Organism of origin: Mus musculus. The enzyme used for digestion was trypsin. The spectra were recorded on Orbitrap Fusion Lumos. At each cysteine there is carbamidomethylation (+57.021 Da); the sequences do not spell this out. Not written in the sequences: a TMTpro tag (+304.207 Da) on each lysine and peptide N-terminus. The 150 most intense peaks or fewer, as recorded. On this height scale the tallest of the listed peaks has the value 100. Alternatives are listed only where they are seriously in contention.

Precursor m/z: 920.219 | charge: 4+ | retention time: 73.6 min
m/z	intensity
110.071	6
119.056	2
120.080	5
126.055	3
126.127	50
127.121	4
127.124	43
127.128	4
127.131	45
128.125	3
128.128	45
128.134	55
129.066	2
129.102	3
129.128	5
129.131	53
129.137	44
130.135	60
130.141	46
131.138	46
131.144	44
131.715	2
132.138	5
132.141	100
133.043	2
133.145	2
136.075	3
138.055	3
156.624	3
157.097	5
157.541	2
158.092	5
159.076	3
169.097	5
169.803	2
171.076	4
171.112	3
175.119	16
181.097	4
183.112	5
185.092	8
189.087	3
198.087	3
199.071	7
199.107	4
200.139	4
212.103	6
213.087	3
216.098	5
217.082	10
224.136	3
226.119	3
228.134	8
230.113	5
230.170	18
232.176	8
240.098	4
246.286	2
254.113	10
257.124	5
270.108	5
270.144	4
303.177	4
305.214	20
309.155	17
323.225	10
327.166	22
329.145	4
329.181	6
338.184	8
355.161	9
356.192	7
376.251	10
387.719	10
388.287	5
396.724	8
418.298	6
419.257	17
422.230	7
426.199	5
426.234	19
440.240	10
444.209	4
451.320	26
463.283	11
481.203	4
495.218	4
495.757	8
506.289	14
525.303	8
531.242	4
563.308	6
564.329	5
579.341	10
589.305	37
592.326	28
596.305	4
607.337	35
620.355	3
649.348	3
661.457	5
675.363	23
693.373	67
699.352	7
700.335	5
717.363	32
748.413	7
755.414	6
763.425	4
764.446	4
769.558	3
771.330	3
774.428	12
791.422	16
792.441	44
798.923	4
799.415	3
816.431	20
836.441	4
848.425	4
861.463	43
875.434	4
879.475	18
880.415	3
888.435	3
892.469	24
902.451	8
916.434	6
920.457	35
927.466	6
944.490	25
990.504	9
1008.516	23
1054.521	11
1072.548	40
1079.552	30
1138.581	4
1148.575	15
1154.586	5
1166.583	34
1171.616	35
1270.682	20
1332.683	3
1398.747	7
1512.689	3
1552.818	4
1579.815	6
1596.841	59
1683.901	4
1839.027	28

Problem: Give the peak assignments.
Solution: {"175.119": "y1", "303.177": "y2", "589.305": "y5", "717.363": "y6", "816.431": "y7", "944.490": "y8", "1072.548": "y9", "1171.616": "y10", "1270.682": "y11", "1398.747": "y12", "1596.841": "y14", "798.923": "y14++", "376.251": "b1", "463.283": "b2", "592.326": "b3", "693.373": "b4", "792.441": "b5", "879.475": "b6", "1008.516": "b7", "1079.552": "b8", "1166.583": "b9", "158.092": "y1-NH3", "699.352": "y6-H2O", "700.335": "y6-NH3", "927.466": "y8-NH3", "1154.586": "y10-NH3", "1579.815": "y14-NH3", "675.363": "b4-H2O", "774.428": "b5-H2O", "861.463": "b6-H2O", "990.504": "b7-H2O", "1148.575": "b9-H2O", "564.329": "a3", "764.446": "a5", "129.102": "int GV-CO", "157.097": "int GV", "159.076": "int AS", "171.076": "int ST-H2O", "171.112": "int PT-CO", "181.097": "int PT-H2O", "185.092": "int SP", "189.087": "int ST", "198.087": "int SQ-H2O", "199.071": "int SE-H2O", "199.107": "int PT", "200.139": "int QV-CO", "212.103": "int QT-H2O", "216.098": "int SQ", "217.082": "int SE", "228.134": "int QV", "230.113": "int QT", "257.124": "int QQ", "309.155": "int PTQ-H2O", "327.166": "int PTQ", "329.181": "int TQV", "356.192": "int VQQ", "426.234": "int VPTQ", "444.209": "int PSSTA", "525.303": "int PTQVV", "531.242": "int PSSTAS", "305.214": "whole tag", "126.127": "tag reporter", "127.121": "tag reporter", "127.124": "tag reporter", "127.128": "tag reporter", "127.131": "tag reporter", "128.125": "tag reporter", "128.128": "tag reporter", "128.134": "tag reporter", "129.128": "tag reporter", "129.131": "tag reporter", "129.137": "tag reporter", "130.135": "tag reporter", "130.141": "tag reporter", "131.138": "tag reporter", "131.144": "tag reporter", "132.138": "tag reporter", "132.141": "tag reporter", "133.145": "tag reporter"}

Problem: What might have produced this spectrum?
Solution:
1. ASETVSEASPSSTASQTGVPTQVVQQVQGTQQR: confident, 99%